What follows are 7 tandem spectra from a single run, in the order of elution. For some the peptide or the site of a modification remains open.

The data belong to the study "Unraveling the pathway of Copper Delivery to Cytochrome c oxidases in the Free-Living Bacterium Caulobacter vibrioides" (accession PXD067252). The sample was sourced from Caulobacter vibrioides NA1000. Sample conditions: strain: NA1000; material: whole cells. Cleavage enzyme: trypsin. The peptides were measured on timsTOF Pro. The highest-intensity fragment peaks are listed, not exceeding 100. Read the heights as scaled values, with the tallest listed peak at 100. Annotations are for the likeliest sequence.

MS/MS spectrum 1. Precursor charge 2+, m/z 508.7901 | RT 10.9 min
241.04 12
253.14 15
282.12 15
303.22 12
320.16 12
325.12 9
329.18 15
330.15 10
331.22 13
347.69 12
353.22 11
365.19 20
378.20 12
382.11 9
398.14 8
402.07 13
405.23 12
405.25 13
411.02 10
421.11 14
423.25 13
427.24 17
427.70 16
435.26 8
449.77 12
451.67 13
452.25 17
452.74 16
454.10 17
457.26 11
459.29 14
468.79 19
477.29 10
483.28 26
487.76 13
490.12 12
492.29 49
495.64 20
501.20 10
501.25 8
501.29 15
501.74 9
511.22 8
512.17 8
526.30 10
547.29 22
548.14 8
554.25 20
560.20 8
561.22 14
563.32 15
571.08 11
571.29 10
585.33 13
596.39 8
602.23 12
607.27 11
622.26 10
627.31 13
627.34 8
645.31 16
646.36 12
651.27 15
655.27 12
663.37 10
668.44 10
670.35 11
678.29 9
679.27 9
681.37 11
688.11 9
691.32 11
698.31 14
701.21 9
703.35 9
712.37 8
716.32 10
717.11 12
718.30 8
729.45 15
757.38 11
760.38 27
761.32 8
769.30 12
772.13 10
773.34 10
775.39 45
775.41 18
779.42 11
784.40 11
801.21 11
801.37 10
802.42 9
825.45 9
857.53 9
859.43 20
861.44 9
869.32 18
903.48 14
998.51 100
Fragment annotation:
* 303.22 = y2
* 547.29 = y4
* 646.36 = y5
* 775.39 = y6
* 903.48 = y7
* 452.25 = y7^2
* 585.33 = b5
* 757.38 = y6-H2O
* 353.22 = b3-H2O
* 825.45 = b7-NH3
Best candidate: IKEVDEKR (good)

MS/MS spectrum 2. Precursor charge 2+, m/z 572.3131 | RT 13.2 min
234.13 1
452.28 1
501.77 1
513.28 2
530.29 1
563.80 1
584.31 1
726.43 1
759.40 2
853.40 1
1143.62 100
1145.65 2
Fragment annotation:
* 759.40 = y7
* 513.28 = b4
* 584.31 = b5
* 563.80 = p-NH3^2
* 1143.62 = p
Best candidate: VREQALGSQR (good)

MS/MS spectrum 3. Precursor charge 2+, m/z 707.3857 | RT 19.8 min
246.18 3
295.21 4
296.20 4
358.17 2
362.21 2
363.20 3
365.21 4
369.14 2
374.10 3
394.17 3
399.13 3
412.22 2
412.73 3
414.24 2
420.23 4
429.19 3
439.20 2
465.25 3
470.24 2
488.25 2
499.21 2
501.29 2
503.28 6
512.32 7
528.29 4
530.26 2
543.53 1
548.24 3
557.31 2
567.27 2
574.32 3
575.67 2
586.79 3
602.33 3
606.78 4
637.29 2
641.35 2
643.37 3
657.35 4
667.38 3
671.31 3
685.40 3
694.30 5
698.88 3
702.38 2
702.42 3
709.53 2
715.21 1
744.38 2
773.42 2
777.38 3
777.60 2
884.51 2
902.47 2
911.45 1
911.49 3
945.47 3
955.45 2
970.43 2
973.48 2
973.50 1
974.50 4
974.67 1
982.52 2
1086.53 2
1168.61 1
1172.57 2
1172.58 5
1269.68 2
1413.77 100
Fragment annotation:
* 246.18 = y2
* 503.28 = y5
* 574.32 = y6
* 702.38 = y7
* 773.42 = y8
* 902.47 = y9
* 973.50 = y10
* 1172.58 = y12
* 586.79 = y12^2
* 512.32 = b5
* 641.35 = b6
* 911.49 = b9
* 982.52 = b10
* 1168.61 = b12
* 414.24 = y4-H2O
* 295.21 = b3-H2O
* 296.20 = b3-NH3
* 412.22 = b8-NH3^2
* 698.88 = p-NH3^2
* 1413.77 = p
Best candidate: KIAQAEAQAAADVK (firm)

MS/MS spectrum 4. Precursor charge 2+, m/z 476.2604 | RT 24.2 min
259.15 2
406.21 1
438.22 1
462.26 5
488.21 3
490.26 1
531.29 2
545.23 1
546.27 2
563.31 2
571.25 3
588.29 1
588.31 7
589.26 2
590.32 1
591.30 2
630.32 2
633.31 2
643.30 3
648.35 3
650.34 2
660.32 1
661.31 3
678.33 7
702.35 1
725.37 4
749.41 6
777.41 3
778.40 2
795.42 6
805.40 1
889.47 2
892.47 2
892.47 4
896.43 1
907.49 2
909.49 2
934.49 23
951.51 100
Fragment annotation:
* 462.26 = y4
* 648.35 = y5
* 795.42 = y6
* 490.26 = b3
* 591.30 = b4
* 678.33 = b5
* 777.41 = b6
* 660.32 = b5-H2O
* 661.31 = b5-NH3
* 563.31 = a4
* 650.34 = a5
* 749.41 = a6
* 951.51 = p
Best candidate: RFWTSVR (good)

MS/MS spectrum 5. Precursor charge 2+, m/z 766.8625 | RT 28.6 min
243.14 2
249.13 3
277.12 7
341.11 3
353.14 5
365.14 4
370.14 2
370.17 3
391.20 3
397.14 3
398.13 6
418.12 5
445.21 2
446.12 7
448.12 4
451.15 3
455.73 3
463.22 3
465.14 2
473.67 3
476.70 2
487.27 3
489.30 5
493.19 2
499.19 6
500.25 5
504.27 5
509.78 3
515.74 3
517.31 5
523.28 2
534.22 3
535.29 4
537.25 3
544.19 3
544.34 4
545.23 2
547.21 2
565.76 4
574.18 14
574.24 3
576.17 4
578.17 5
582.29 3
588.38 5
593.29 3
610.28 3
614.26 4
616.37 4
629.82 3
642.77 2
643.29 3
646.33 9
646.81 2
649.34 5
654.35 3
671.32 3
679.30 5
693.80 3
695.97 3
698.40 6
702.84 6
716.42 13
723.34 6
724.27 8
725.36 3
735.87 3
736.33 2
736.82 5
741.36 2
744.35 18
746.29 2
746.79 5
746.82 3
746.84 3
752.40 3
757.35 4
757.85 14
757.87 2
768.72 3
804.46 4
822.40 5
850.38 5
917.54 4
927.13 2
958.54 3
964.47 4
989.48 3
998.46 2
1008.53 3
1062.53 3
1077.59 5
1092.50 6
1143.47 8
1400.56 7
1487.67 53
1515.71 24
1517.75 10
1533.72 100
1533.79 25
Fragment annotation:
* 504.27 = y4
* 964.47 = y8
* 582.29 = y10^2
* 370.17 = b4
* 353.14 = b4-NH3
* 757.87 = p-H2O^2
Best candidate: SPGQAQLM[+15.9949]EAIDEK (tentative)

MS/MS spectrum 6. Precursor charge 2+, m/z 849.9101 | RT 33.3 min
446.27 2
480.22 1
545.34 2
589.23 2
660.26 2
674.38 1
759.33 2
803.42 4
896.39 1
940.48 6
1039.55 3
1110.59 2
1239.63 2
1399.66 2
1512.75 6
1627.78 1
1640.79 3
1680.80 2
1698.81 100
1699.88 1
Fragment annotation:
* 446.27 = y4
* 545.34 = y5
* 674.38 = y6
* 803.42 = y7
* 940.48 = y8
* 1039.55 = y9
* 1110.59 = y10
* 1239.63 = y11
* 1399.66 = y12
* 1512.75 = y13
* 1627.78 = y14
* 589.23 = b5
* 660.26 = b6
* 759.33 = b7
* 896.39 = b8
* 1698.81 = p
Best candidate: ADLC[+57.0215]EAVHEEVGLTR (firm)

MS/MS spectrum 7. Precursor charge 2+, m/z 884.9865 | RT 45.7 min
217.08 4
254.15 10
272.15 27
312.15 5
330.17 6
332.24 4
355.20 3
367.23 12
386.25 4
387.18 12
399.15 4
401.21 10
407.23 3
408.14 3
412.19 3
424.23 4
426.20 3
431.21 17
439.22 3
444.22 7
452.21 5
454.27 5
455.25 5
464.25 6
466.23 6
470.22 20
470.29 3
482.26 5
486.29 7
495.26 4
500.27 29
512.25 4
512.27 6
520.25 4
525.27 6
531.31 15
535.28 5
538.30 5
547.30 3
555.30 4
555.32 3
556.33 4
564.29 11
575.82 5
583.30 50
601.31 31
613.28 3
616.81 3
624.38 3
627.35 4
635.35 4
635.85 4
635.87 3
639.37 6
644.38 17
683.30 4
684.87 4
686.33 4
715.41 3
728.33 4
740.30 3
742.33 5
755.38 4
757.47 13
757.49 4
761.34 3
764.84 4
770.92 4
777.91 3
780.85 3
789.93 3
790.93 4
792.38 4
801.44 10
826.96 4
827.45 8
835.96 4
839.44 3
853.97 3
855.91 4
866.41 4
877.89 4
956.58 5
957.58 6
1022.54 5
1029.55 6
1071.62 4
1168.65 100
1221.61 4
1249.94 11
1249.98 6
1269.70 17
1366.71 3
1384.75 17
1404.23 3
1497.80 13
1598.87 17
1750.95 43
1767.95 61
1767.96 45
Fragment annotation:
* 531.31 = y5
* 757.49 = y7
* 956.58 = y10
* 1071.62 = y11
* 1168.65 = y12
* 1269.70 = y13
* 635.35 = y13^2
* 1384.75 = y14
* 1497.80 = y15
* 1598.87 = y16
* 500.27 = b5
* 601.31 = b6
* 575.82 = y12-H2O^2
* 1366.71 = y14-H2O
* 790.93 = y16-H2O^2
* 826.96 = y17-NH3^2
* 254.15 = b3-H2O
* 367.23 = b4-H2O
* 482.26 = b5-H2O
* 583.30 = b6-H2O
* 866.41 = b9-H2O
* 431.21 = internal TIDT
* 525.27 = internal PDAGAI
* 827.45 = y17-NH3^2 M+1
* 957.58 = y10 M+1
Best candidate: VATIDTPDAGAILAELAK (firm)